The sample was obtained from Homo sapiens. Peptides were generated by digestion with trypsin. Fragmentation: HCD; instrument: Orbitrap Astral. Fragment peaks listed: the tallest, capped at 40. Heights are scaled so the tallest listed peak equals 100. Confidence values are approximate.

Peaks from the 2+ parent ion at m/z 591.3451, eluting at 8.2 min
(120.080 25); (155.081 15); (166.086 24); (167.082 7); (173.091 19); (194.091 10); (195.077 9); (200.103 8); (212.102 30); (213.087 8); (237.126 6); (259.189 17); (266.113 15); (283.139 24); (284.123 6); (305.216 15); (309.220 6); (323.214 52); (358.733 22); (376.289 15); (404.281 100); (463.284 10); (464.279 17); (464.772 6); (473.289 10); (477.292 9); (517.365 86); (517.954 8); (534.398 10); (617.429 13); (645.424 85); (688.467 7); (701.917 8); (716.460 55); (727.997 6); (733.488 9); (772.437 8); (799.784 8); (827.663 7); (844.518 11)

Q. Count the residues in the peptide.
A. Number of residues: 8.

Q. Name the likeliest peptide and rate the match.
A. [TMTpro]-VIQAQTAF
Est. probability: 99%

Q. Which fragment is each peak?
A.
m/z 166.086: y1
m/z 237.126: y2
m/z 404.281: b1
m/z 517.365: b2
m/z 645.424: b3
m/z 716.460: b4
m/z 844.518: b5
m/z 376.289: a1
m/z 617.429: a3
m/z 688.467: a4
m/z 155.081: TA-H2O internal
m/z 173.091: TA internal
m/z 200.103: QA internal
m/z 120.080: imm F

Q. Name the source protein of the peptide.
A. Syntenin-1 (SDCBP, O00560), residues 15 to 22.